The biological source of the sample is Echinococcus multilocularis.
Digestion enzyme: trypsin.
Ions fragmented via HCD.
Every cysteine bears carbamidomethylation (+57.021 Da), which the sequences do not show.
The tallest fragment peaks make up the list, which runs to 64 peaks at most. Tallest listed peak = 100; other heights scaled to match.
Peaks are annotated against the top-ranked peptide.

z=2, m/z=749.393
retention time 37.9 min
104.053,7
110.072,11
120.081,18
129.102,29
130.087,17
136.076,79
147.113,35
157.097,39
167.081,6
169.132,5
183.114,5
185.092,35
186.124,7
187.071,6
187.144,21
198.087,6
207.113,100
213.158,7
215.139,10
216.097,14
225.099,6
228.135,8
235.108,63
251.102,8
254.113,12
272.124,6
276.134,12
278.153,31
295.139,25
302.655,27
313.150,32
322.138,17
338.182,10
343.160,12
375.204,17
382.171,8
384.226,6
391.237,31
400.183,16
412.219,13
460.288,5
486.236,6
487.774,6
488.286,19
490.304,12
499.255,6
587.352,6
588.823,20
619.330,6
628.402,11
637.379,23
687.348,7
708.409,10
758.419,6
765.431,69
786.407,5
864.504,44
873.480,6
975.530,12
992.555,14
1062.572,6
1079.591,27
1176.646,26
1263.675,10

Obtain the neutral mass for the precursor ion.
1496.771 Da [(m/z − 1.00728) × 2].

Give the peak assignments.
{"104.053": "immonium M", "120.081": "immonium F", "129.102": "y1-18", "130.087": "y1-17", "136.076": "immonium Y", "147.113": "y1", "157.097": "internal-VG", "167.081": "internal-SP-18", "185.092": "internal-SP", "198.087": "internal-SQ-18", "207.113": "a2", "213.158": "internal-VL", "216.097": "internal-SQ", "228.135": "internal-QV", "235.108": "b2", "251.102": "internal-YS", "254.113": "internal-SPS-18", "272.124": "internal-SPS", "276.134": "internal-GAF", "278.153": "y2", "295.139": "internal-PSQ-18", "313.150": "internal-PSQ", "322.138": "b3", "375.204": "internal-VGAF", "391.237": "y3", "400.183": "internal-SPSQ", "412.219": "internal-PSQV", "490.304": "y4", "588.823": "y11(2+)", "637.379": "y5", "708.409": "y6", "765.431": "y7", "864.504": "y8", "975.530": "y9-17", "992.555": "y9", "1062.572": "y10-17", "1079.591": "y10", "1176.646": "y11", "1263.675": "y12"}

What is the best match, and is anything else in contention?
AYSPSQVGAFVLMK
Match confidence: 99%

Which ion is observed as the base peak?
m/z 207.113, ion a2, the first 2 residues (AY), charge 1+, minus CO.

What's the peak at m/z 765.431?
What appears at m/z 765.431 is y7, namely the last 7 residues (GAFVLMK), charge 1+.

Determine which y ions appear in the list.
y1, y2, y3, y4, y5, y6, y7, y8, y9, y10, y11 and y12.

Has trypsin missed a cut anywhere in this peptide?
Missed cleavages: none.